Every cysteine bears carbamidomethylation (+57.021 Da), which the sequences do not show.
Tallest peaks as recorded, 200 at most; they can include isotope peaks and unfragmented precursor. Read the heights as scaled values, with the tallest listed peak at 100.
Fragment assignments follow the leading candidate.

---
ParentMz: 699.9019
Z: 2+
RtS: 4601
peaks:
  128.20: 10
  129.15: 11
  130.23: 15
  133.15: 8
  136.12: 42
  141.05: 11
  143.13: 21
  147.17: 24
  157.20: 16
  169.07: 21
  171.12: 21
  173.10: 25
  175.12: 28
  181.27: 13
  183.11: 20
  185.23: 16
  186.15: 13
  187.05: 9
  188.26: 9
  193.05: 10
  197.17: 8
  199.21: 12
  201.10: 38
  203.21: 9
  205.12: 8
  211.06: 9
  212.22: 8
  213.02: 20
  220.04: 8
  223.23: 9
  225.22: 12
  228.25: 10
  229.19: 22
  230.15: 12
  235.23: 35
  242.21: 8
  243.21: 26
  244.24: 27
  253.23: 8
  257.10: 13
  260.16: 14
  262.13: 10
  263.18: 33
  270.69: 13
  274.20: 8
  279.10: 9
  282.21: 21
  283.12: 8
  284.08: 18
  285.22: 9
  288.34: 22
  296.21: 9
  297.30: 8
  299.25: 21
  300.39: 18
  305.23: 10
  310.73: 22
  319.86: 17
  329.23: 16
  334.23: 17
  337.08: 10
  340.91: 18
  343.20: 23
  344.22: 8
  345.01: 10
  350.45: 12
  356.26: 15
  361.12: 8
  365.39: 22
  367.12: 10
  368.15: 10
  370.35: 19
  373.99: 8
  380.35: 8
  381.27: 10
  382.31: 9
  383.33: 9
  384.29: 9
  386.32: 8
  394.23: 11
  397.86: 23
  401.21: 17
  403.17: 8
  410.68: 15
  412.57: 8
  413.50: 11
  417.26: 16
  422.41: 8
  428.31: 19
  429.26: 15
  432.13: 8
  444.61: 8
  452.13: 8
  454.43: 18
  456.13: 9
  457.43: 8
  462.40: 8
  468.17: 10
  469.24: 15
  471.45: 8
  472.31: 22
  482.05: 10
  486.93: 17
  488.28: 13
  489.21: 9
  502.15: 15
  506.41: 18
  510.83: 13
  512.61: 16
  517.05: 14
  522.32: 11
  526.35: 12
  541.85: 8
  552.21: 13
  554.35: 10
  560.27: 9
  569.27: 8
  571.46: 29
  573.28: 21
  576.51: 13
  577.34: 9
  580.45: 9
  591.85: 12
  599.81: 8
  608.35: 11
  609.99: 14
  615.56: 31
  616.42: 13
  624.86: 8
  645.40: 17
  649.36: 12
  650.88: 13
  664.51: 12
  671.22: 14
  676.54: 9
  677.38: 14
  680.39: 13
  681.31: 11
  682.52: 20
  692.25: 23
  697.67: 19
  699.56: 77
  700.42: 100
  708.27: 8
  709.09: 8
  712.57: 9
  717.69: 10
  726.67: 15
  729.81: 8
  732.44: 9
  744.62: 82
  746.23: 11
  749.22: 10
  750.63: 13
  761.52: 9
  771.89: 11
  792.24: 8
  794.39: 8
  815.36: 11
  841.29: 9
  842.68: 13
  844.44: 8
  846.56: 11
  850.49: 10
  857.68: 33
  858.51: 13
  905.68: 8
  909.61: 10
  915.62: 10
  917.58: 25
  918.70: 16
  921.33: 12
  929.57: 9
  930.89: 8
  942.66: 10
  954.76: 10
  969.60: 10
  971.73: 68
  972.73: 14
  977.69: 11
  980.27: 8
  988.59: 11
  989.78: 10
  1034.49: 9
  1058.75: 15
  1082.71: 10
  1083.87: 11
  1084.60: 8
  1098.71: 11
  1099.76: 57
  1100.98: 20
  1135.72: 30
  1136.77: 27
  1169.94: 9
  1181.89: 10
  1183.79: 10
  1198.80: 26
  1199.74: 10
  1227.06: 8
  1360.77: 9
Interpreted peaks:
  175.12 y1
  288.34 y2
  615.56 y5
  744.62 y6
  857.68 y7
  971.73 y8
  1099.76 y9
  1198.80 y10
  428.31 b4
  157.20 y1-H2O
  616.42 y5 M+1
  858.51 y7 M+1
  972.73 y8 M+1
  1199.74 y10 M+1
Potential peptides: {"VTVQNLEVVEIR": "99%"}
PTMs: none; Formula: C61H107N17O20; Monoisotopic mass: 1397.7878 Da; Mass error: +1.0 ppm; Bond coverage: 8 of 11; Source protein: Large ribosomal subunit protein uL3 (rplC, Q9RXK2); Location: 165-176; Organism: Deinococcus radiodurans; Precursor neutral mass: 1397.789 Da

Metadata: Proteolysis: trypsin. For these spectra the fragmentation method was HCD. Fragment m/z values are accurate only to about 0.5.